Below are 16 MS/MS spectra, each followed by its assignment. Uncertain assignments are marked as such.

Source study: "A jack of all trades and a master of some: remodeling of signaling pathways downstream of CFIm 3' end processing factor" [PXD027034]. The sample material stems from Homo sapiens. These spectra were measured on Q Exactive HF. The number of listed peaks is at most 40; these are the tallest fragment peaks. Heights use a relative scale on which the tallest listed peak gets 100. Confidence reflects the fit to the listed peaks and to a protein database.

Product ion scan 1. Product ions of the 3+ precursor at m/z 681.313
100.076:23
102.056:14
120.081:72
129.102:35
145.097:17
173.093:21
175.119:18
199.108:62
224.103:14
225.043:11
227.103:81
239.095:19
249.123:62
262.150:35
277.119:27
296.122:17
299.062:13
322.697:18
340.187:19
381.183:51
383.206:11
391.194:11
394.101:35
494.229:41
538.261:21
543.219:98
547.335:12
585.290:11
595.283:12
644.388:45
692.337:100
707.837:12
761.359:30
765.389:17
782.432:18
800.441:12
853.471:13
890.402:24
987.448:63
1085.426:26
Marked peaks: -
Peptide matches: no reliable match

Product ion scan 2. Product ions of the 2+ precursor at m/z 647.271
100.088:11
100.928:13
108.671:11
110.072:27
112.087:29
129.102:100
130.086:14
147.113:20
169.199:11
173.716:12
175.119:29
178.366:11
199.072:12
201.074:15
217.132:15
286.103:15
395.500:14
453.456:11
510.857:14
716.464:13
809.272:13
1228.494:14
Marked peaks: -
Peptide matches: unknown

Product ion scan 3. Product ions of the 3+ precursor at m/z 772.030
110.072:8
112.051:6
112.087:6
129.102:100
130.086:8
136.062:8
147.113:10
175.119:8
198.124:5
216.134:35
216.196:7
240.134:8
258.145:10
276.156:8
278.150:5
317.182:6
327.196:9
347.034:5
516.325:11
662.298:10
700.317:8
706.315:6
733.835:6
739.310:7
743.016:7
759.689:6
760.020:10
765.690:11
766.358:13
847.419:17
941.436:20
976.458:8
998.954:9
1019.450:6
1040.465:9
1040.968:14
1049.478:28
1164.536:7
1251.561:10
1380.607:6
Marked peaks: -
Peptide matches: unknown

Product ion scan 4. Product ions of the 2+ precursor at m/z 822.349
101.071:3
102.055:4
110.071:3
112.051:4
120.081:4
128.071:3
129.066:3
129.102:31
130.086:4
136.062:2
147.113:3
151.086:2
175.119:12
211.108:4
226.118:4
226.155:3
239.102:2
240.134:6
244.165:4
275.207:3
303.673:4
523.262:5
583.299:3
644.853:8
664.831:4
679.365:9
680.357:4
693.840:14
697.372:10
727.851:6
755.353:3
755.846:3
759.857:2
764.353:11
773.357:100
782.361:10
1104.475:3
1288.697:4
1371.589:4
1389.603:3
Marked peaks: -
Peptide matches: none found

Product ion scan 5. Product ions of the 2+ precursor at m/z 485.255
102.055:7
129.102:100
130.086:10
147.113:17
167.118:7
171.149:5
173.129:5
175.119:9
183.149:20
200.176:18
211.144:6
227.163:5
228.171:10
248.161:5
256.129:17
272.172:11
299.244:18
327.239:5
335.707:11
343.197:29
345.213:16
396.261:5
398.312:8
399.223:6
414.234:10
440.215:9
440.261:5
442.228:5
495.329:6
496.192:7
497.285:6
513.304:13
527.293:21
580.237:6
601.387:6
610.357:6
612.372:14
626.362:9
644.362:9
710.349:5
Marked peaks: -
Peptide matches: no reliable match

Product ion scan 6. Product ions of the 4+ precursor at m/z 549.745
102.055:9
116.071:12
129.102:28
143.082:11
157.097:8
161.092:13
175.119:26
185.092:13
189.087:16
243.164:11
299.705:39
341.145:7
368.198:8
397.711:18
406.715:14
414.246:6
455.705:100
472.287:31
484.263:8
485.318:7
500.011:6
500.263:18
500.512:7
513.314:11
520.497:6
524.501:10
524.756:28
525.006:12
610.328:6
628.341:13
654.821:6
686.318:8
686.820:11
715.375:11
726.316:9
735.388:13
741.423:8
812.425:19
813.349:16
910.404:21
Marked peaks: -
Peptide matches: unassigned

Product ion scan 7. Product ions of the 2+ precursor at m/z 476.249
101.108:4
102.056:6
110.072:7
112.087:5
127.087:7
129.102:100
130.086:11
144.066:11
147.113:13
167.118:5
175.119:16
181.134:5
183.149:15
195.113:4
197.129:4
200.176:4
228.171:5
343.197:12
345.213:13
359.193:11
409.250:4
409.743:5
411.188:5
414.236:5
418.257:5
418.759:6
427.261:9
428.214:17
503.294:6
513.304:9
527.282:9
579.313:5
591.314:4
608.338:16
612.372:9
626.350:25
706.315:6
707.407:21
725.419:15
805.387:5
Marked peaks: -
Peptide matches: unknown

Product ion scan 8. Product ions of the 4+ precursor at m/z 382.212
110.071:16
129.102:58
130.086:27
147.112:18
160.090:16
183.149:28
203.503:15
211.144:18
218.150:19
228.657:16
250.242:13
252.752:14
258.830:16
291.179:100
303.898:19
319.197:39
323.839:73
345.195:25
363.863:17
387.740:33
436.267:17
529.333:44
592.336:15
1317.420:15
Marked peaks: 147.112 -> y1, 218.150 -> y2, 319.197 -> y3, 529.333 -> y5, 129.102 -> y1-H2O, 130.086 -> y1-NH3, 592.336 -> b5-H3PO4, 345.195 -> b6-H3PO4++, 110.071 -> immonium H
Peptide matches:
  RTHS(ph)KPLPPLTAK - 60%
  RT(ph)HSKPLPPLTAK - 40%
The peaks do not settle the modification site.

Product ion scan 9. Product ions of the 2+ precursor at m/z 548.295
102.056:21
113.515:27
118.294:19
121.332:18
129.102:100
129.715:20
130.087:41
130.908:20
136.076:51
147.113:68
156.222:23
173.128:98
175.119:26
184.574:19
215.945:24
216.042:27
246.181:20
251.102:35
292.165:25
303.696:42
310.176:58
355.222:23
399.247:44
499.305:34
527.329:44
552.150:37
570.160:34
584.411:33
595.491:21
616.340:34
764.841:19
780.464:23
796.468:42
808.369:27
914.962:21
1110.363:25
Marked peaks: -
Peptide matches: none found

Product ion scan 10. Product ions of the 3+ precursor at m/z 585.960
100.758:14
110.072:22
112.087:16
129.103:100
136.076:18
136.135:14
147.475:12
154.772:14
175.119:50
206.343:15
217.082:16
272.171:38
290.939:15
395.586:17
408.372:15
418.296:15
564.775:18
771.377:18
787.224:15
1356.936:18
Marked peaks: -
Peptide matches: no reliable match

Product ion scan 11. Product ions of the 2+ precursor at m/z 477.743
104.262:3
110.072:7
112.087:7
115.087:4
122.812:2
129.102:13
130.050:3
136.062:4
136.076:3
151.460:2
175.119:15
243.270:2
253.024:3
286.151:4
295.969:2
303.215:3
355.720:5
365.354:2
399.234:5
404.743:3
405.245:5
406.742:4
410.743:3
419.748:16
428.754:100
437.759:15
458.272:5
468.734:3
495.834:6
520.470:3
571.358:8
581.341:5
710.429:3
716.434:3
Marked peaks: -
Peptide matches: not identified

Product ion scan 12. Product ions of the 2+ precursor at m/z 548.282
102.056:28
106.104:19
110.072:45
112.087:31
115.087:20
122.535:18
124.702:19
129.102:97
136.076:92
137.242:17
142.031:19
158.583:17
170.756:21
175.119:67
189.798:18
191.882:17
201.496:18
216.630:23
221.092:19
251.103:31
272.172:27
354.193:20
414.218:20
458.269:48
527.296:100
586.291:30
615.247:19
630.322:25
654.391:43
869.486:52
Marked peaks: -
Peptide matches: no peptide assigned

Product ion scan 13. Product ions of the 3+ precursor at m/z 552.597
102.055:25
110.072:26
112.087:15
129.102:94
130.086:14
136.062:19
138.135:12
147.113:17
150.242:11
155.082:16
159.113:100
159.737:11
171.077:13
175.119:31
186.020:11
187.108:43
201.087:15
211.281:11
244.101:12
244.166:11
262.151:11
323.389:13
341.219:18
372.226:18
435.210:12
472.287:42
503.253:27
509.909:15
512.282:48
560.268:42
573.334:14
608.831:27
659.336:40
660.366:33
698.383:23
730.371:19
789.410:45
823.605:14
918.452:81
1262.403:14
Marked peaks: -
Peptide matches: unassigned

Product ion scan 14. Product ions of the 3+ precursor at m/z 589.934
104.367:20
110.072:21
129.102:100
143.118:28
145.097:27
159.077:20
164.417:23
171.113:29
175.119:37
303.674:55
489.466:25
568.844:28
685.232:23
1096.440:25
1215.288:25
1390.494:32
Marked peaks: -
Peptide matches: no peptide assigned

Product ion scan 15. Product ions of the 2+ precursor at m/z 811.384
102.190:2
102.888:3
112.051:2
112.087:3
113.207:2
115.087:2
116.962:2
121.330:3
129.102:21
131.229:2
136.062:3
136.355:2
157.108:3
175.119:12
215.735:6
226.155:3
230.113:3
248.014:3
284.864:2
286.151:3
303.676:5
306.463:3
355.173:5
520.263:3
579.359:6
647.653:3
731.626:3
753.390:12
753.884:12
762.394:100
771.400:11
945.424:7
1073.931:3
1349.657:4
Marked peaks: -
Peptide matches: unknown

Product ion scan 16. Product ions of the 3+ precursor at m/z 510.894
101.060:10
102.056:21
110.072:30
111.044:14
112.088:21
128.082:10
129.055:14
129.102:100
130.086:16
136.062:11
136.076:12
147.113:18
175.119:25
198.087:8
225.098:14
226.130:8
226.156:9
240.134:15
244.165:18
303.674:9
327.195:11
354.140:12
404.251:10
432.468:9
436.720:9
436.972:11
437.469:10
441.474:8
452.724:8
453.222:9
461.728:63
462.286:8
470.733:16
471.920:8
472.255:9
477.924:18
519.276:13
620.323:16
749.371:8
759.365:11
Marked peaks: -
Peptide matches: unknown